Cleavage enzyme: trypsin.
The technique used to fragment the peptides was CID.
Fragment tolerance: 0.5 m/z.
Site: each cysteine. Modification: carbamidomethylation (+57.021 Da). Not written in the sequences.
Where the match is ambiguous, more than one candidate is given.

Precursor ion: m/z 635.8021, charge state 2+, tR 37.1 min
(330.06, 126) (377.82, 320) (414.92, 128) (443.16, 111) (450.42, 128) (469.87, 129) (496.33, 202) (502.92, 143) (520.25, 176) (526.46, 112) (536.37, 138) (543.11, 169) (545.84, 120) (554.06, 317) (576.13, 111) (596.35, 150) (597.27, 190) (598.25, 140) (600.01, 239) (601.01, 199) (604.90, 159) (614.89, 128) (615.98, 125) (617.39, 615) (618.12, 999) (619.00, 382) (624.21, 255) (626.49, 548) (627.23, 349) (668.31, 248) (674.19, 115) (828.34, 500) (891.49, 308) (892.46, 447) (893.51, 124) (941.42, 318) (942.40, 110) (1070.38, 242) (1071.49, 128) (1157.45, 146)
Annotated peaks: 496.33 y_4+, 597.27 y_5+, 668.31 y_6+, 828.34 y_7+, 414.92 y_7++, 941.42 y_8+, 1070.38 y_9+, 1157.45 y_10+, 330.06 b_3+, 443.16 b_4+, 674.19 b_6+, 626.49 precursor-H2O++, 942.40 y_8+ 13C, 1071.49 y_9+ 13C
ID: LSELCATYEGK 99%
PTMs: only the fixed ones
Molecular formula: C54H87N13O20S
Monoisotopic mass: 1269.5911 Da
Cleavages seen: 7 of 10
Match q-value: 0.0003
Precursor neutral mass: 1269.590 Da
Order taken from the database: Y8-K11